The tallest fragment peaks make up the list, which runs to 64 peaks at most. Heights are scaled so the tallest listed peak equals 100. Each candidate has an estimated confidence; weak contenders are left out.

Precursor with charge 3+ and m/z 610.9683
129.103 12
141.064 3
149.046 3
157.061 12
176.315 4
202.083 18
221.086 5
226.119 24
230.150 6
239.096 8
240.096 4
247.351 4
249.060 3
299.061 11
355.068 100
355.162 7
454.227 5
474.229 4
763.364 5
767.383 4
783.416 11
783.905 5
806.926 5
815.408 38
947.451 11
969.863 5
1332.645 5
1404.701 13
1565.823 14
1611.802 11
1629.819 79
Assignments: 763.364 y6 | 947.451 y8 +PS | 474.229 y8++ | 1404.701 y12 | 1629.819 y14 +PQ | 815.408 y14++ | 202.083 b2 +SN | 129.103 y1-H2O | 230.150 y2-CH4SO | 1565.823 y14-CH4SO | 1611.802 y14-H2O | 783.416 y14-CH4SO++ | 226.119 int PQ | 355.162 int PQE | 454.227 int PQEV
Rank 1: SNPQEVTKPSPKDEM(+15.99)K
How sure: 90%
Other possibilities: none
Mods: oxidation on M15 | Molecular formula: C76H127N21O29S | Monoisotopic mass: 1829.8829 Da | Bond coverage: 4 of 15 | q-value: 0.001 | Observed mass: 1829.883 Da | Residues whose order the peaks leave open: S1-N2, P3-Q4, E5-K8, P9-S10, P11-K16

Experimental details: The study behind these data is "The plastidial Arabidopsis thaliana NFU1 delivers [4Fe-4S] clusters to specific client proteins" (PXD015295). Species: Arabidopsis thaliana. Sample conditions: material: seedlings; time: 14 days; extract: anti-GFP co-immunoprecipitate. Protease used: trypsin. Mass spectrometer: Q Exactive. Charge deconvolution was applied to those fragments whose charge was readable.